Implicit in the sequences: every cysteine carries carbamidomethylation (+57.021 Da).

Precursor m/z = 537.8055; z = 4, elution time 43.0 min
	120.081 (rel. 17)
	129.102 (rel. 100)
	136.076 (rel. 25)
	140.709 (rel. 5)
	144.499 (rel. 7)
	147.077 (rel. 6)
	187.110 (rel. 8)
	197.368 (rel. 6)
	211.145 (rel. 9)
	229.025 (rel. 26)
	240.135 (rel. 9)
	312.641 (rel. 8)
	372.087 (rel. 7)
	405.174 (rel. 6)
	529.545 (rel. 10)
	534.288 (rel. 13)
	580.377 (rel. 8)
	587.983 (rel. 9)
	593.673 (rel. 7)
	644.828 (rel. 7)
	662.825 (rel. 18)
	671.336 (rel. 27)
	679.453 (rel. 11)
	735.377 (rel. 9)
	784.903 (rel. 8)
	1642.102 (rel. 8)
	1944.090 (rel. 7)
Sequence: KQLPLVKPYLRSVQNHNN 0.60
Precursor neutral mass: 2147.193 Da
Ion assignments: 671.336 y11²⁺ | 735.377 y12²⁺ | 784.903 y13²⁺ | 580.377 b5 | 679.453 b6 | 662.825 y11-NH3²⁺ | 240.135 b2-NH3 | 120.081 b2-H2O²⁺ | 136.076 imm(Y)

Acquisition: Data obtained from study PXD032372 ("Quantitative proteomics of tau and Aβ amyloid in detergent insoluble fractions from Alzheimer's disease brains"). Source species: Homo sapiens. The protease here was Lys-N. For these measurements the instrument was Orbitrap Eclipse and fragmentation was done by HCD.